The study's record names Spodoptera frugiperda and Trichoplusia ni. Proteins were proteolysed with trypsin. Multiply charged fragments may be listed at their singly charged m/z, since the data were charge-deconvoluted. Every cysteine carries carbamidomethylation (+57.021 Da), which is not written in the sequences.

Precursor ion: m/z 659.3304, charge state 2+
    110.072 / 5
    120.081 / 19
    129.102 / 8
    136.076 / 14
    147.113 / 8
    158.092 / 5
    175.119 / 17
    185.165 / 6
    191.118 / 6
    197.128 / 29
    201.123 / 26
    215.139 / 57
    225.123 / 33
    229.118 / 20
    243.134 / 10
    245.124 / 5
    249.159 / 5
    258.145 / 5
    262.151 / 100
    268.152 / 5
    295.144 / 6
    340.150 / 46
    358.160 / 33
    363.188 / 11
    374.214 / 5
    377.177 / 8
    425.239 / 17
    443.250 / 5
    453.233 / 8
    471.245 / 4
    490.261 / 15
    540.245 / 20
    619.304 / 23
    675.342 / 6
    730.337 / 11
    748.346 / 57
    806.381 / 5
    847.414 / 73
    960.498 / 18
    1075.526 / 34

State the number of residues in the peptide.
11 residues long.

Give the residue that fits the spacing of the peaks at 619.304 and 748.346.
Measured gap 129.042 versus residue mass 129.043: a match to glutamate (E).

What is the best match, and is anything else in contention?
ELDIVEELDSR (confidence 0.99)

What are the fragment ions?
175.12 -> y1, 262.15 -> y2, 377.18 -> y3, 490.26 -> y4, 619.30 -> y5, 748.35 -> y6, 847.41 -> y7, 960.50 -> y8, 1075.53 -> y9, 243.13 -> b2, 358.16 -> b3, 471.25 -> b4, 158.09 -> y1-17, 245.12 -> y2-17, 730.34 -> y6-18, 225.12 -> b2-18, 340.15 -> b3-18, 453.23 -> b4-18, 215.14 -> a2, 443.25 -> a4, 201.12 -> int LD-28, 229.12 -> int LD

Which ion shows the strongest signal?
For m/z 262.151, the assignment is y2: the last 2 residues (SR), charge 1+.